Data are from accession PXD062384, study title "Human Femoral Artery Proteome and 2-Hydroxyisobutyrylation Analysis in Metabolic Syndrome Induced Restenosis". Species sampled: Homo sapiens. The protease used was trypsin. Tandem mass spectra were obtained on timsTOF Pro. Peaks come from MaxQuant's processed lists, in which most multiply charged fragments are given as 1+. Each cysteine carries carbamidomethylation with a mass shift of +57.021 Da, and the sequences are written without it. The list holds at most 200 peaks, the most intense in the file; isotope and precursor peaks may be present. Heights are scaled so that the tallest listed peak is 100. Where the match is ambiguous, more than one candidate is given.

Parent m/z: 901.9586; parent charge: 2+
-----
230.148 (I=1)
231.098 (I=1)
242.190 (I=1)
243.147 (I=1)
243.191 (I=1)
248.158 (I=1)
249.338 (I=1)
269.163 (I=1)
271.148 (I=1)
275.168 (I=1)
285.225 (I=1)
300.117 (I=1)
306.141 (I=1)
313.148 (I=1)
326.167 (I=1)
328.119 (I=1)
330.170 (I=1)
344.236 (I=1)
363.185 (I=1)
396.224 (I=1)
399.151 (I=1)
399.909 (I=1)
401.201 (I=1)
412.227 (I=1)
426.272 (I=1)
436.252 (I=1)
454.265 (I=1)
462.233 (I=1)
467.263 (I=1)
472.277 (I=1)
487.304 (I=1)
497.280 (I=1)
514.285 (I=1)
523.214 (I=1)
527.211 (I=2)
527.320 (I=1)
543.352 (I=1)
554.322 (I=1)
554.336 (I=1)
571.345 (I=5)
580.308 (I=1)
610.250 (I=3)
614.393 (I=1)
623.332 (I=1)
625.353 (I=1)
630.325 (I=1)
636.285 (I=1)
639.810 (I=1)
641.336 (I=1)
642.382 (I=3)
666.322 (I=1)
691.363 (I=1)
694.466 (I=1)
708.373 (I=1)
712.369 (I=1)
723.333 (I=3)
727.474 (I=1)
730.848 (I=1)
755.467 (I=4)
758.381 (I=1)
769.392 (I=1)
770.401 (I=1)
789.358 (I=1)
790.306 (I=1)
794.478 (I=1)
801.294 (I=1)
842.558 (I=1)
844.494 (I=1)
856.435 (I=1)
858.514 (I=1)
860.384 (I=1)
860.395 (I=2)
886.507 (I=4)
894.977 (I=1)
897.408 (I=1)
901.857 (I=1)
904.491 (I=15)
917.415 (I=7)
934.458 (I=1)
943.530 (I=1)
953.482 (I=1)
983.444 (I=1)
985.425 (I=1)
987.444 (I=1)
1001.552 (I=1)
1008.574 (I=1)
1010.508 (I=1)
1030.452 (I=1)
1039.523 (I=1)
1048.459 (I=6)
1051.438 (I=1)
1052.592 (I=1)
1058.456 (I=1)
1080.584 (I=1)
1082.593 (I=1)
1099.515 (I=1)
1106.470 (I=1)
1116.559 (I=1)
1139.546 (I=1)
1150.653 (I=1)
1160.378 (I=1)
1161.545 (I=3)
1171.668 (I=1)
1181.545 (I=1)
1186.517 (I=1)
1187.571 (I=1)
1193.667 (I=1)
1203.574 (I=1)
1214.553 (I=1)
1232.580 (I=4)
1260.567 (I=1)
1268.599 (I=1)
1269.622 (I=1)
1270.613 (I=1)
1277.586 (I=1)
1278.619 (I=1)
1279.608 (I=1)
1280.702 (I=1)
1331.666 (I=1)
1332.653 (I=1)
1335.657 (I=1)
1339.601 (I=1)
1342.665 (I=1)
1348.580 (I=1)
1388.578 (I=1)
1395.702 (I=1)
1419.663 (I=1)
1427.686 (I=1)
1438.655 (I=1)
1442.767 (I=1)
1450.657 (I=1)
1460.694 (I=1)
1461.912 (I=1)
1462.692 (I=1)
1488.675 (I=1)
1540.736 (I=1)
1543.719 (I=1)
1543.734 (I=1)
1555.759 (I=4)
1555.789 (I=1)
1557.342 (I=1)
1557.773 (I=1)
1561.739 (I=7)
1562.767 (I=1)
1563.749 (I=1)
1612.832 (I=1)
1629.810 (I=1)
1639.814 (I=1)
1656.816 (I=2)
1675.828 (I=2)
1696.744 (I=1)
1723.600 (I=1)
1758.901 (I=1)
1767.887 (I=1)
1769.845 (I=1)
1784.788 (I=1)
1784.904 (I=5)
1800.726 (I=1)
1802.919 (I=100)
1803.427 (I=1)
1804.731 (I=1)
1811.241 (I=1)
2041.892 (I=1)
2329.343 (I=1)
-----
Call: KITEVALMGHLSCDTK
Chance of being right: 0.99
Mods: only the fixed ones; Chemical formula: C76H131N21O25S2; Calculated mass: 1801.9066 Da; Mass error: -2.2 ppm; Bond coverage: 14 of 15; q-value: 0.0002; Protein: Apolipoprotein B-100 (APOB, P04114); Protein's organism: Homo sapiens; Measured neutral mass: 1801.903 Da
Fragment ions: 248.158 [y2], 363.185 [y3], 523.214 [y4], 610.250 [y5], 723.333 [y6], 860.395 [y7], 917.415 [y8], 1048.459 [y9], 1161.545 [y10], 1232.580 [y11], 666.322 [y12^2], 1460.694 [y13], 730.848 [y13^2], 1561.739 [y14], 242.190 [b2], 472.277 [b4], 571.345 [b5], 642.382 [b6], 755.467 [b7], 886.507 [b8], 943.530 [b9], 1080.584 [b10], 1193.667 [b11], 1280.702 [b12], 1555.759 [b14], 1656.816 [b15], 230.148 [y2-18], 1030.452 [y9-18], 1214.553 [y11-18], 1543.719 [y14-18], 454.265 [b4-18], 554.322 [b5-17], 625.353 [b6-17], 543.352 [a5], 727.474 [a7], 858.514 [a8], 1052.592 [a10], 1802.919 [parent], 401.201 [int(TEVA)]